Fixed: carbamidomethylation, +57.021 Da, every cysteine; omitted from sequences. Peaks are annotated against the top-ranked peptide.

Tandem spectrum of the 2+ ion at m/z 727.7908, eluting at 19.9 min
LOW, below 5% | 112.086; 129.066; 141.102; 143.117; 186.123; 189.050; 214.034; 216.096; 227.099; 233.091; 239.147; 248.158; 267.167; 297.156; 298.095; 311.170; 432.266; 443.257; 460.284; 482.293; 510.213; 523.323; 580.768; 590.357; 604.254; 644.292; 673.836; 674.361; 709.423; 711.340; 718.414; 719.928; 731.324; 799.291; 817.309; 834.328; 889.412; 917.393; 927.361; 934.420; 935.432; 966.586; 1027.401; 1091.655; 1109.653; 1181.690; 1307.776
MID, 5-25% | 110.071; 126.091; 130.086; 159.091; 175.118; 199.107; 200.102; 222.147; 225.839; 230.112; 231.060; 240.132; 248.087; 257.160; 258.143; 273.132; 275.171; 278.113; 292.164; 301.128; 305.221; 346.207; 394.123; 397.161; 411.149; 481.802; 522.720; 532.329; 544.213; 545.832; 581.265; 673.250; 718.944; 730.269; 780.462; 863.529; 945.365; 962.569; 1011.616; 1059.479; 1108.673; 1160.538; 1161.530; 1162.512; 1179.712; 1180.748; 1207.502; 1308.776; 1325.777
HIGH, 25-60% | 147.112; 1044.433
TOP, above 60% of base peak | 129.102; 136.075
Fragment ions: 248.087 y2, 411.149 y3, 510.213 y4, 301.128 b2, 544.213 b4, 673.250 b5, 730.269 b6, 817.309 b7, 945.365 b8, 1044.433 b9, 522.720 b9++, 1207.502 b10, 604.254 b10++, 231.060 y2-NH3, 394.123 y3-NH3, 397.161 b3-H2O, 799.291 b7-H2O, 927.361 b8-H2O, 1027.401 b9-NH3, 273.132 a2, 110.071 Imm-H, 136.075 Imm-Y
Leading candidate: HYNEEGSQVYND [high]
Chemical formula: C61H83N17O25; Precursor error: -5.2 ppm; Bonds covered: 8 of 11; Measured neutral mass: 1453.567 Da; Cleavage: one end was not made by the enzyme; Residues the ladder does not order: H1-Y2, N3-E4, N11-D12

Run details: In terms of species, the sample is from Homo sapiens. Sample details: strain: Expi293F; material: purified recombinant PBAF complex bound to acetylated nucleosome; treatment: DSS cross-linking with ADP-BeF3. Peptides were generated by digestion with trypsin. These are HCD spectra acquired on Q Exactive.